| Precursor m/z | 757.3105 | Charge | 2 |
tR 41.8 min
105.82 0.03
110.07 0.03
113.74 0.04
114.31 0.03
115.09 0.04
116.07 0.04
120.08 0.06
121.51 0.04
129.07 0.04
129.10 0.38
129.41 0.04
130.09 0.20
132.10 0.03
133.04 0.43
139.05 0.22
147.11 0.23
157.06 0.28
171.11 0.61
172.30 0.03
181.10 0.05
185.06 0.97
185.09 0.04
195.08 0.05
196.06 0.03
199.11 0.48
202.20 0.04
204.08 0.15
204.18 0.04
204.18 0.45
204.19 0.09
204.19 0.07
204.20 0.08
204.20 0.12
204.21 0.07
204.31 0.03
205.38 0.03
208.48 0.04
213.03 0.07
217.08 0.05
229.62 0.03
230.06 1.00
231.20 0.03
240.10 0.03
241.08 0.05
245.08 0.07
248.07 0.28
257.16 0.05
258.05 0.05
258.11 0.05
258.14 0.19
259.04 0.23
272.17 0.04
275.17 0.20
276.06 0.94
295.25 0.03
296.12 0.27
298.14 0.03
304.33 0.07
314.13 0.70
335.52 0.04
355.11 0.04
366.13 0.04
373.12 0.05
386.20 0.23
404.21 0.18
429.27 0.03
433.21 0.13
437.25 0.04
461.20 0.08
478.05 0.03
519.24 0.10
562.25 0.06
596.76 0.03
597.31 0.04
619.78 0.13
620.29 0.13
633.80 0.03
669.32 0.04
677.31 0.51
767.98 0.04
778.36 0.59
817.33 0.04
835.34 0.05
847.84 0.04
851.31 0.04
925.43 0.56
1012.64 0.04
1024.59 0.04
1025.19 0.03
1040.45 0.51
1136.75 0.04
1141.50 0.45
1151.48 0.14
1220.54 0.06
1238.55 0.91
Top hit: C[+57.0215]DPTDFTGTDEQK, 99%
Chemical formula: C61H92N16O27S; Error: +1.7 ppm; Explained intensity: 63%; Bonds covered: 11 of 12; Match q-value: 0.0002
What each peak is: 120.08 Imm-F; 129.10 y1-H2O; 130.09 y1-NH3; 133.04 a1; 147.11 y1; 171.11 internal PT-CO; 181.10 internal PT-H2O; 199.11 internal PT; 217.08 internal TD; 240.10 internal EQ-H2O; 245.08 internal DE; 248.07 a2; 257.16 y2-H2O; 258.05 b2-H2O; 258.11 internal EQ; 258.14 y2-NH3; 275.17 y2; 276.06 b2; 296.12 internal DPT-H2O; 314.13 internal DPT; 355.11 b3-H2O; 373.12 b3; 386.20 y3-H2O; 404.21 y3; 461.20 internal PTDF; 519.24 y4; 562.25 y10-H2O(2+); 619.78 y11(2+); 620.29 y5; 677.31 y6; 778.36 y7; 925.43 y8; 1040.45 y9; 1141.50 y10; 1220.54 y11-H2O; 1238.55 y11

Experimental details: Protease used: trypsin. Acquisition instrument: Q Exactive.